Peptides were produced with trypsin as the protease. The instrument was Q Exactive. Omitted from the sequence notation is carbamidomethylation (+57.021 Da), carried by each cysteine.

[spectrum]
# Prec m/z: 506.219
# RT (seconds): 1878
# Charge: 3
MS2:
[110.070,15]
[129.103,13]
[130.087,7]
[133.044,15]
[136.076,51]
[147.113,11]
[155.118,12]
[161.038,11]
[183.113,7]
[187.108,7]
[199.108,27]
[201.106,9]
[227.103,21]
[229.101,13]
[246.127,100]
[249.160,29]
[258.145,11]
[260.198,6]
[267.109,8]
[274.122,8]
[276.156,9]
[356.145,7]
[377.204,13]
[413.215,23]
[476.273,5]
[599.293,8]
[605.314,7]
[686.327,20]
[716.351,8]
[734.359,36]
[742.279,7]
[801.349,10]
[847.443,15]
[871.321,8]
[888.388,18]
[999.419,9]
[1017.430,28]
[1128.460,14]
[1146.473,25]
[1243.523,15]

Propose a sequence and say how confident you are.
CLPEESDSWHEK [99%]

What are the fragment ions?
246.127 a2
1017.430 y8
199.108 internal PE-CO
1146.473 y9
413.215 y3
227.103 internal PE
686.327 y5
888.388 y7
133.044 a1
1243.523 y10
110.070 Imm-H
1128.460 y9-H2O
129.103 y1-H2O
258.145 y2-H2O
147.113 y1
801.349 y6
999.419 y8-H2O
276.156 y2
267.109 internal HE
274.122 b2
599.293 y4
356.145 internal PEE
130.087 y1-NH3

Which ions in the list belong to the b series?
b2.

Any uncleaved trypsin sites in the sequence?
No missed cleavages.

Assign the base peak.
The signal at m/z 246.127 corresponds to a2, namely the first 2 residues (CL), charge 1+, minus CO.